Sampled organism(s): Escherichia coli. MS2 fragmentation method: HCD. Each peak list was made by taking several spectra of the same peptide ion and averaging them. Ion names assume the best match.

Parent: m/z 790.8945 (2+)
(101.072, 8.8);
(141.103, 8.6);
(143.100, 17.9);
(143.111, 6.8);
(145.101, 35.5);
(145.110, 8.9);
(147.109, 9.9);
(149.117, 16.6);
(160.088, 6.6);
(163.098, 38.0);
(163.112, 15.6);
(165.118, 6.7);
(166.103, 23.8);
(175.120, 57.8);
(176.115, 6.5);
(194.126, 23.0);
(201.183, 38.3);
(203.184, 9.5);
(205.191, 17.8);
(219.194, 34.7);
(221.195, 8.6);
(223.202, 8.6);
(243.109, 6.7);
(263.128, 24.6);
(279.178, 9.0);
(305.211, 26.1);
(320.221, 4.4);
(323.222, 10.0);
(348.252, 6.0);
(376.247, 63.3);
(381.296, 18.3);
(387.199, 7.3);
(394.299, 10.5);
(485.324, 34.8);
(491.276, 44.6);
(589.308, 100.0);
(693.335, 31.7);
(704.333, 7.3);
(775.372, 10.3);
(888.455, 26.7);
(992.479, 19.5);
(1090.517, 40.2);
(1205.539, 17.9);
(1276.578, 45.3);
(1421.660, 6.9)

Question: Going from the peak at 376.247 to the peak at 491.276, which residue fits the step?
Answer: They sit 115.029 apart, and that matches aspartate (D) (residue mass 115.027).

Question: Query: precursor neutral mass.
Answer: A neutral mass of 1579.774 Da follows from (m/z − 1.00728) × 2.

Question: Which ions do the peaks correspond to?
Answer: 101.072 Imm-Q, 175.120 y1, 305.211 whole tag, 348.252 a1, 376.247 b1, 387.199 y3-NH3, 491.276 b2, 589.308 y5, 693.335 b4, 704.333 y6, 775.372 y7, 888.455 y8, 992.479 b7, 1090.517 y10, 1205.539 y11

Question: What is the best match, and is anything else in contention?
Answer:
#1 (+304.21)-ADSDIADGQTQR (99%)

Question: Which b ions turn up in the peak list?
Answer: b1, b2, b4 and b7.

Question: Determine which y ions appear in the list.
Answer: y1, y5, y6, y7, y8, y10 and y11.

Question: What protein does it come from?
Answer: Glucans biosynthesis protein D (mdoD, P40120), residues 33 to 44.

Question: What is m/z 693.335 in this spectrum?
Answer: What appears at m/z 693.335 is b4, namely the first 4 residues (ADSD), charge 1+.